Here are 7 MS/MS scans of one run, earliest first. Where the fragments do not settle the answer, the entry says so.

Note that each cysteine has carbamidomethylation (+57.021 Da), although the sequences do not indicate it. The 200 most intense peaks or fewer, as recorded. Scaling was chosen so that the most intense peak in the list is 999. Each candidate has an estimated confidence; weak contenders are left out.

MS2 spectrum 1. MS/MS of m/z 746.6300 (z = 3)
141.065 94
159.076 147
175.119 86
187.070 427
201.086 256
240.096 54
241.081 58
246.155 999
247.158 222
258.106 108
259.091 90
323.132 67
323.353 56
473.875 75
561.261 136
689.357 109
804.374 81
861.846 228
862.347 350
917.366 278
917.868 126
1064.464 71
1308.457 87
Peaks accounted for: 175.119 (y(1) +R), 246.155 (y(2) +A), 561.261 (y(5) +AED), 689.357 (y(6) +K), 804.374 (y(7) +D), 861.846 (y(15)^2+), 187.070 (b(2) +GE), 258.106 (b(3) +A), 917.366 (y(16)-NH3^2+), 240.096 (b(3)-H2O), 159.076 (a(2)), 201.086 (EA internal), 241.081 (EE-H2O internal), 259.091 (EE internal), 247.158 (y(2) isotope), 862.347 (y(15)^2+ isotope), 917.868 (y(16)-NH3^2+ isotope)
Likeliest peptide: GEAEQSEEEADEEDKAEDAR via the M+1 peak (prob. 85%); else GEAEQ[+0.9840]SEEEADEEDKAEDAR (prob. 5%)
Molecular formula: C86H133N25O45; Backbone bonds with an ion: 8 of 19

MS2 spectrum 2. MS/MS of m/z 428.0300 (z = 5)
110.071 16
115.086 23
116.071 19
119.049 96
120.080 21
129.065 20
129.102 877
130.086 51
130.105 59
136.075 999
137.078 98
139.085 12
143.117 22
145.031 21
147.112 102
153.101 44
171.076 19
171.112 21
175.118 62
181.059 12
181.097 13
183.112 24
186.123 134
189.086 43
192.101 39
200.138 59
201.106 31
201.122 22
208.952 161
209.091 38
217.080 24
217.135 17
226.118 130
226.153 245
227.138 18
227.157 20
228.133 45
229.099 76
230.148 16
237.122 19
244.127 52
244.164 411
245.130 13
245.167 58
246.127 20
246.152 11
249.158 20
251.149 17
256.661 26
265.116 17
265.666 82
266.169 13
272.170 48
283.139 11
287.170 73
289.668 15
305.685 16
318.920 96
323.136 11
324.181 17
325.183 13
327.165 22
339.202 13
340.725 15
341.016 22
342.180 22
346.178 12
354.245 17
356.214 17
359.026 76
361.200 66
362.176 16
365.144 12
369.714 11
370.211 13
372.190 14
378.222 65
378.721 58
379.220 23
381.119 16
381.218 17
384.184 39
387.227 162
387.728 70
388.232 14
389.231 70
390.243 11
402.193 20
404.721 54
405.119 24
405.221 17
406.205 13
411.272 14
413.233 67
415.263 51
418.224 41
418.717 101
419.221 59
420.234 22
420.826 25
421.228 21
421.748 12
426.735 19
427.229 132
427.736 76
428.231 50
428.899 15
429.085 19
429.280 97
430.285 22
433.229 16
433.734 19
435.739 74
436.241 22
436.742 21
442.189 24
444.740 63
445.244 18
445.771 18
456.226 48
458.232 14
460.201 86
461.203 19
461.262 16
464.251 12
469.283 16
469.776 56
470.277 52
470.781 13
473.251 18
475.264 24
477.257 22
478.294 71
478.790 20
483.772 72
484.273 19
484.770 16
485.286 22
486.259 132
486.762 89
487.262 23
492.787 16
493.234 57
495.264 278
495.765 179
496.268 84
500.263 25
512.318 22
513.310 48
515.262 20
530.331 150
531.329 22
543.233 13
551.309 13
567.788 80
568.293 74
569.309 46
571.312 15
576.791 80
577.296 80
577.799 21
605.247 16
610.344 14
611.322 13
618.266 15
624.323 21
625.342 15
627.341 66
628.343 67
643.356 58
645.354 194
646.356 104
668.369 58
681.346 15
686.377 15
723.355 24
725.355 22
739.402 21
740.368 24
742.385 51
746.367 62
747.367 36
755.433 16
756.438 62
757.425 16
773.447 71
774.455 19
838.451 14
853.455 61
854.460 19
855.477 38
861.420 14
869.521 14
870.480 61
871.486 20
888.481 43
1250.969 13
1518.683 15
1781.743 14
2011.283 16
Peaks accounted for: 147.112 (y(1) +K), 244.164 (y(2) +P), 530.331 (y(5) +TGK), 265.666 (y(5)^2+), 645.354 (y(6) +D), 773.447 (y(7) +K), 387.227 (y(7)^2+), 888.481 (y(8) +D), 444.740 (y(8)^2+), 495.264 (y(9)^2+ +T), 576.791 (y(10)^2+ +Y), 230.148 (b(2) +KT), 287.170 (b(3) +G), 415.263 (b(4) +K), 512.318 (b(5) +P), 256.661 (b(5)^2+), 643.356 (b(6) +M), 756.438 (b(7) +I), 129.102 (y(1)-H2O), 130.086 (y(1)-NH3), 226.153 (y(2)-H2O), 227.138 (y(2)-NH3), 354.245 (y(3)-H2O), 411.272 (y(4)-H2O), 627.341 (y(6)-H2O), 755.433 (y(7)-H2O), 378.222 (y(7)-H2O^2+), 435.739 (y(8)-H2O^2+), 486.259 (y(9)-H2O^2+), 567.788 (y(10)-H2O^2+), 625.342 (b(6)-H2O), 369.714 (b(7)-H2O^2+), 370.211 (b(7)-NH3^2+), 853.455 (b(8)-H2O), 483.772 (b(9)-H2O^2+), 186.123 (GK internal), 189.086 (TD-CO internal), 201.106 (PM-CO internal), 217.080 (TD internal), 217.135 (MI-CO internal), 229.099 (PM internal), 237.122 (YT-CO internal), 244.127 (DK internal), 245.130 (MI internal), 265.116 (YT internal), 342.180 (PMI internal), 402.193 (KDTG internal), 460.201 (TDKD internal), 470.277 (KPMI internal), 136.075 (immonium Y), 130.105 (y(1)-H2O isotope), 137.078 (immonium Y isotope), 227.157 (y(2)-H2O isotope), 245.167 (y(2) isotope), 266.169 (y(5)^2+ isotope), 378.721 (y(7)-H2O^2+ isotope), 379.220 (y(7)-H2O^2+ 2nd isotope), 387.728 (y(7)^2+ isotope), 388.232 (y(7)^2+ 2nd isotope), 436.241 (y(8)-H2O^2+ isotope), 436.742 (y(8)-H2O^2+ 2nd isotope), 445.244 (y(8)^2+ isotope), 461.203 (TDKD internal isotope), 484.273 (b(9)-H2O^2+ isotope), 486.762 (y(9)-H2O^2+ isotope), 487.262 (y(9)-H2O^2+ 2nd isotope), 495.765 (y(9)^2+ isotope), 496.268 (y(9)^2+ 2nd isotope), 568.293 (y(10)-H2O^2+ isotope), 577.296 (y(10)^2+ isotope), 577.799 (y(10)^2+ 2nd isotope), 646.356 (y(6) isotope), 774.455 (y(7) isotope), 854.460 (b(8)-H2O isotope)
Likeliest peptide: KTGKPMIN[+0.9840]LYTDKDTGKPK (prob. 60%); else KTGKPMINLYTDKDTGKPK via the M+1 peak (prob. 40%)

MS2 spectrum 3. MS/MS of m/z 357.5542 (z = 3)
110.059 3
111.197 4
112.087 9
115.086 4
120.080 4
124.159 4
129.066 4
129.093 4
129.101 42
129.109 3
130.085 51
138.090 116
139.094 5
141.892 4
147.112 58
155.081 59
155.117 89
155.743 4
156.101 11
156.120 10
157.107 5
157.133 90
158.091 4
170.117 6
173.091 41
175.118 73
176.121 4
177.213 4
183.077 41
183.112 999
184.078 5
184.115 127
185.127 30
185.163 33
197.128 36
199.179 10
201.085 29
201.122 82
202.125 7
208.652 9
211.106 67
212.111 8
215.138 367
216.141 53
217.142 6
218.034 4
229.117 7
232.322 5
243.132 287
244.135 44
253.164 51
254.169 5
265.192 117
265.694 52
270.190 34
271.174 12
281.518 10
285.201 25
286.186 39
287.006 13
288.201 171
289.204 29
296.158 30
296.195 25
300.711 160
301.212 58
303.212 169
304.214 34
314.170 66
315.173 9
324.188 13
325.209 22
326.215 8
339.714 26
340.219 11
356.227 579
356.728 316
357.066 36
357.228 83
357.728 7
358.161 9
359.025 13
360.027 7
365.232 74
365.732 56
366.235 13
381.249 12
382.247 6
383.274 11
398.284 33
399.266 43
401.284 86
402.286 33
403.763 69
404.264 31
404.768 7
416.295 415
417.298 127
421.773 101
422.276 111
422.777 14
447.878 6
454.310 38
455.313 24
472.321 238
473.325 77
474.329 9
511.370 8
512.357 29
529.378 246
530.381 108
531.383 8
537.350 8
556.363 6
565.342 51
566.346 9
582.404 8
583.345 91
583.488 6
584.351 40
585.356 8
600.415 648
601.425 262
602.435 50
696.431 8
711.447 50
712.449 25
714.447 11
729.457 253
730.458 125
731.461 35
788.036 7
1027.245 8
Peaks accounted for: 147.112 (y(1) +K), 303.212 (y(2) +R), 416.295 (y(3) +L), 208.652 (y(3)^2+), 529.378 (y(4) +L), 265.192 (y(4)^2+), 600.415 (y(5) +A), 300.711 (y(5)^2+), 729.457 (y(6) +E), 365.232 (y(6)^2+), 421.773 (y(7)^2+ +I), 281.518 (y(7)^3+), 229.117 (b(2) +EV), 129.101 (y(1)-H2O), 130.085 (y(1)-NH3), 285.201 (y(2)-H2O), 286.186 (y(2)-NH3), 398.284 (y(3)-H2O), 399.266 (y(3)-NH3), 511.370 (y(4)-H2O), 512.357 (y(4)-NH3), 711.447 (y(6)-H2O), 211.106 (b(2)-H2O), 324.188 (b(3)-H2O), 201.122 (a(2)), 157.133 (AL-CO internal), 173.091 (EA-CO internal), 183.077 (EA-H2O internal), 185.127 (AL internal), 201.085 (EA internal), 215.138 (IE-CO internal), 243.132 (IE internal), 270.190 (LR internal), 296.158 (IEA-H2O internal), 314.170 (IEA internal), 383.274 (LLR internal), 454.310 (ALLR internal), 112.087 (immonium R-NH3), 184.078 (EA-H2O internal isotope), 202.125 (a(2) isotope), 212.111 (b(2)-H2O isotope), 216.141 (IE-CO internal isotope), 217.142 (IE-CO internal 2nd isotope), 244.135 (IE internal isotope), 265.694 (y(4)^2+ isotope), 301.212 (y(5)^2+ isotope), 304.214 (y(2) isotope), 315.173 (IEA internal isotope), 365.732 (y(6)^2+ isotope), 366.235 (y(6)^2+ 2nd isotope), 417.298 (y(3) isotope), 455.313 (ALLR internal isotope), 530.381 (y(4) isotope), 531.383 (y(4) 2nd isotope), 712.449 (y(6)-H2O isotope), 730.458 (y(6) isotope), 731.461 (y(6) 2nd isotope)
Likeliest peptide: EVIEALLRK (prob. 99%)
Molecular formula: C48H87N13O14; Backbone bonds with an ion: 7 of 8

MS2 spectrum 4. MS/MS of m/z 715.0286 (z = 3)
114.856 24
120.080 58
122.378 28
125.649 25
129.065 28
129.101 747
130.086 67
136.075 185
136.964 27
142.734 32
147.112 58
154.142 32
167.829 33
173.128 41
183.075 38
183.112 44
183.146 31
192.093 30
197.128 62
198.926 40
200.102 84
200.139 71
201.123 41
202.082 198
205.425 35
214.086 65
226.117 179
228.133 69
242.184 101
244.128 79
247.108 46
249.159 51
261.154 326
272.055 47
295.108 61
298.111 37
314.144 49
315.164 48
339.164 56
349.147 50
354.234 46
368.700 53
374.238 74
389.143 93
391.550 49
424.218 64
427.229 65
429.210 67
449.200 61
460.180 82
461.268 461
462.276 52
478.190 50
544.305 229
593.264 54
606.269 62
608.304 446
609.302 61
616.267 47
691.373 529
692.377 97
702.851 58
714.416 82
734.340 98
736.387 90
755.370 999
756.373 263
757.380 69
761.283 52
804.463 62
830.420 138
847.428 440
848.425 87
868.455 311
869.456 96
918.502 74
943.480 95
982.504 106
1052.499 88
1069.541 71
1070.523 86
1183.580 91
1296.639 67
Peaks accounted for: 147.112 (y(1) +K), 261.154 (y(2) +N), 374.238 (y(3) +L), 461.268 (y(4) +S), 608.304 (y(5) +M[+15.9949]), 755.370 (y(6) +F), 868.455 (y(7) +L), 982.504 (y(8) +N), 1069.541 (y(9) +S), 1183.580 (y(10) +N), 1296.639 (y(11) +I), 242.184 (b(2) +IK), 847.428 (b(7)), 424.218 (b(7)^2+), 129.101 (y(1)-H2O), 130.086 (y(1)-NH3), 244.128 (y(2)-NH3), 544.305 (y(5)-CH4SO), 691.373 (y(6)-CH4SO), 918.502 (y(8)-CH4SO), 1052.499 (y(9)-NH3), 943.480 (b(8)-NH3), 173.128 (SL-CO internal), 183.112 (SL-H2O internal), 200.102 (AQ internal), 200.139 (IN-CO internal), 201.123 (SL internal), 202.082 (NS internal), 228.133 (IN internal), 295.108 (FM[+15.9949] internal), 314.144 (NAQ internal), 315.164 (INS internal), 349.147 (YNA internal), 427.229 (NAQI internal), 429.210 (INSN internal), 478.190 (EYNA internal), 120.080 (immonium F), 136.075 (immonium Y), 462.276 (y(4) isotope), 609.302 (y(5) isotope), 692.377 (y(6)-CH4SO isotope), 756.373 (y(6) isotope), 757.380 (y(6) 2nd isotope), 848.425 (b(7) isotope), 869.456 (y(7) isotope)
Likeliest peptide: IKEYNAQINSNLFM[+15.9949]SLNK (prob. 99%)
Molecular formula: C94H151N25O30S; Backbone bonds with an ion: 12 of 17

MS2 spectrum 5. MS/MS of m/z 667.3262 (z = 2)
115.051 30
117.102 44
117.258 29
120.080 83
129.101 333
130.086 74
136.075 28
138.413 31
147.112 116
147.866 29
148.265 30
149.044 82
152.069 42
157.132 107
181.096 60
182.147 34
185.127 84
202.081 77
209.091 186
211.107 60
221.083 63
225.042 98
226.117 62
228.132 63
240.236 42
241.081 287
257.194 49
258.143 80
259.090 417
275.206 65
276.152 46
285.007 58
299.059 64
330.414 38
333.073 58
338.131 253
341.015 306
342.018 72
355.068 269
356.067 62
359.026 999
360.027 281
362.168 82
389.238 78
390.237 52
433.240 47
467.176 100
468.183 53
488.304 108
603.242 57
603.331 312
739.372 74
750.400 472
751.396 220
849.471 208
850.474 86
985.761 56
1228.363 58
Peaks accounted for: 147.112 (y(1) +K), 276.152 (y(2) +E), 389.238 (y(3) +L), 488.304 (y(4) +V), 603.331 (y(5) +D), 750.400 (y(6) +F), 849.471 (y(7) +V), 129.101 (y(1)-H2O), 130.086 (y(1)-NH3), 258.143 (y(2)-H2O), 209.091 (b(2)-H2O), 338.131 (b(3)-H2O), 467.176 (b(4)-H2O), 362.168 (VFD internal), 120.080 (immonium F), 468.183 (b(4)-H2O isotope), 751.396 (y(6) isotope), 850.474 (y(7) isotope)
Likeliest peptide: Q[+0.9840]PEEVFDVLEK (prob. 98%)
Molecular formula: C60H92N12O22; Backbone bonds with an ion: 7 of 10

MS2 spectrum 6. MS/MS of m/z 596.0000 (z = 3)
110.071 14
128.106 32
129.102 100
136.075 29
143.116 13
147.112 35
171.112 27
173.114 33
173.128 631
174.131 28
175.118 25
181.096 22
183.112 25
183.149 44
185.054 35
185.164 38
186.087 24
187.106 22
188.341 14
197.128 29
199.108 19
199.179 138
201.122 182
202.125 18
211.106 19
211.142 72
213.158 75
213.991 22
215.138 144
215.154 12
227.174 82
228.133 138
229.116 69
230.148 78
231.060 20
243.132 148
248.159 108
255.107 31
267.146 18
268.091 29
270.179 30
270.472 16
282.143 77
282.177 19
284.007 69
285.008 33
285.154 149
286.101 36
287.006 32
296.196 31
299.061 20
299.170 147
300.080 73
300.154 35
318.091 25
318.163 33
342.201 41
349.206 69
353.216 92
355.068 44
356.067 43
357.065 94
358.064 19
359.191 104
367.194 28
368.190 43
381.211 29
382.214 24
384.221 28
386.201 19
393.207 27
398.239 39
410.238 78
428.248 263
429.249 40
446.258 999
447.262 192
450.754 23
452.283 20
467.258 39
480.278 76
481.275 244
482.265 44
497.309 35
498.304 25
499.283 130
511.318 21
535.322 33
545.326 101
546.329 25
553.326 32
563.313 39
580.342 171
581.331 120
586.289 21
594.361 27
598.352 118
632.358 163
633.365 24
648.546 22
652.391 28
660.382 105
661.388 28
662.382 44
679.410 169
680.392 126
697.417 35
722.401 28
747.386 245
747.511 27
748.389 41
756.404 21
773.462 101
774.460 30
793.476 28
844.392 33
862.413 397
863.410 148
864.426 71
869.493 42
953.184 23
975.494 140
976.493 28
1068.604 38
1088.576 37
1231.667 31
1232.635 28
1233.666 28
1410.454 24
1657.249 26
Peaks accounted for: 147.112 (y(1) +K), 248.159 (y(2) +T), 349.206 (y(3) +T), 446.258 (y(4) +P), 545.326 (y(5) +V), 632.358 (y(6) +S), 747.386 (y(7) +D), 862.413 (y(8) +D), 975.494 (y(9) +I), 1088.576 (y(10) +L), 201.122 (b(2) +SI), 428.248 (b(4) +LN), 499.283 (b(5) +A), 598.352 (b(6) +V), 697.417 (b(7) +V), 129.102 (y(1)-H2O), 230.148 (y(2)-H2O), 844.392 (y(8)-H2O), 183.112 (b(2)-H2O), 296.196 (b(3)-H2O), 410.238 (b(4)-H2O), 481.275 (b(5)-H2O), 580.342 (b(6)-H2O), 581.331 (b(6)-NH3), 679.410 (b(7)-H2O), 680.392 (b(7)-NH3), 793.476 (b(8)-NH3), 173.128 (a(2)), 143.116 (AV-CO internal), 171.112 (AV internal), 181.096 (PT-H2O internal), 185.164 (VL-CO internal), 186.087 (NA internal), 187.106 (SV internal), 197.128 (VP internal), 199.108 (PT internal), 199.179 (IL-CO internal), 213.158 (VL internal), 227.174 (IL internal), 228.133 (LN internal), 229.116 (ID internal), 231.060 (DD internal), 270.179 (AVV internal), 282.143 (PTT-H2O internal), 285.154 (NAV internal), 299.170 (LNA internal), 300.080 (DDS-H2O internal), 300.154 (PTT internal), 318.091 (DDS internal), 342.201 (LID internal), 384.221 (NAVV internal), 398.239 (LNAV internal), 174.131 (a(2) isotope), 202.125 (b(2) isotope), 429.249 (b(4) isotope), 447.262 (y(4) isotope), 546.329 (y(5) isotope), 633.365 (y(6) isotope), 748.389 (y(7) isotope), 863.410 (y(8) isotope), 976.493 (y(9) isotope)
Likeliest peptide: SILNAVVLIDDSVPTTK via the M+1 peak (prob. 90%)
Molecular formula: C79H137N19O27; Backbone bonds with an ion: 14 of 16

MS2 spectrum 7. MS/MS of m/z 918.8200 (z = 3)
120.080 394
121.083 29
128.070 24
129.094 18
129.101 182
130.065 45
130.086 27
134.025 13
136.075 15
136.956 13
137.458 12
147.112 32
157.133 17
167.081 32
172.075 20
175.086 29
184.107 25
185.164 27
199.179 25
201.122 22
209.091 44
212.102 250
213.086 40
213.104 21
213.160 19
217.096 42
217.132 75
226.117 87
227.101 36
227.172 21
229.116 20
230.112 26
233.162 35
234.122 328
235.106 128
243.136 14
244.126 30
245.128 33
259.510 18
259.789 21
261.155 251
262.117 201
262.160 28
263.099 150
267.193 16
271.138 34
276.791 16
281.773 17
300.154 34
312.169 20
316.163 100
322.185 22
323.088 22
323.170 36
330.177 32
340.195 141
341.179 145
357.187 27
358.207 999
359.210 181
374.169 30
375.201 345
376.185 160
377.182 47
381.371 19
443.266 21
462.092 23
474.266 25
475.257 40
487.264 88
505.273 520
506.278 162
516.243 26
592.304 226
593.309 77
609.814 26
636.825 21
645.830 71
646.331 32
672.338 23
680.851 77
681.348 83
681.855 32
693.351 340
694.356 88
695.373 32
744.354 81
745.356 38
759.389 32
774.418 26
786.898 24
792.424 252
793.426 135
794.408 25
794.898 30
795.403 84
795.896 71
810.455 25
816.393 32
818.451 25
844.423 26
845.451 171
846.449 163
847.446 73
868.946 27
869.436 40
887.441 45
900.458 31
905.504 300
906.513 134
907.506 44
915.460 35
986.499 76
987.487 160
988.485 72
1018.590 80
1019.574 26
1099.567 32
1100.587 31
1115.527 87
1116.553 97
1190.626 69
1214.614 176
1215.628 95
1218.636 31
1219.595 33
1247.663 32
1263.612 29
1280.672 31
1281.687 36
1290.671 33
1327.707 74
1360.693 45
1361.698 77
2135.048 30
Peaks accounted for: 147.112 (y(1) +K), 261.155 (y(2) +N), 358.207 (y(3) +P), 505.273 (y(4) +F), 592.304 (y(5) +S), 693.351 (y(6) +T), 792.424 (y(7) +V), 905.504 (y(8) +L), 1018.590 (y(9) +I), 1280.672 (y(11) +DF), 262.117 (b(2) +NF), 375.201 (b(3) +I), 474.266 (b(4) +V), 845.451 (b(7) +QSR), 609.814 (b(10)^2+ +PEF), 1360.693 (b(12) +AA), 680.851 (b(12)^2+), 794.898 (b(14)^2+ +LD), 129.101 (y(1)-H2O), 130.086 (y(1)-NH3), 244.126 (y(2)-NH3), 340.195 (y(3)-H2O), 341.179 (y(3)-NH3), 487.264 (y(4)-H2O), 774.418 (y(7)-H2O), 357.187 (b(3)-H2O), 672.338 (b(6)-NH3), 636.825 (b(11)-NH3^2+), 234.122 (a(2)), 184.107 (PN-CO internal), 185.164 (IV-CO internal), 199.179 (IL-CO internal), 201.122 (VT internal), 209.091 (PE-H2O internal), 212.102 (PN internal), 213.160 (IV internal), 217.096 (SF-H2O internal), 217.132 (FP-CO internal), 227.101 (PE internal), 227.172 (IL internal), 229.116 (LD internal), 235.106 (SF internal), 245.128 (FP internal), 263.099 (DF internal), 300.154 (ALD internal), 374.169 (PEF internal), 376.185 (LDF internal), 516.243 (PEFAA internal), 120.080 (immonium F), 121.083 (immonium F isotope), 213.104 (PN internal isotope), 262.160 (y(2) isotope), 359.210 (y(3) isotope), 506.278 (y(4) isotope), 593.309 (y(5) isotope), 681.348 (b(12)^2+ isotope), 681.855 (b(12)^2+ 2nd isotope), 694.356 (y(6) isotope), 793.426 (y(7) isotope), 795.403 (b(14)^2+ isotope), 846.449 (b(7) isotope), 847.446 (b(7) 2nd isotope), 906.513 (y(8) isotope), 1361.698 (b(12) isotope)
Likeliest peptide: NFIVQSRPEFAALDFILVTSFPNK via the M+1 peak (prob. 85%); else NFIVQ[+0.9840]SRPEFAALDFILVTSFPNK (prob. 5%)
Molecular formula: C130H197N31O35; Backbone bonds with an ion: 17 of 23

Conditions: The sample comes from Homo sapiens. Digested with trypsin. Fragmented using HCD.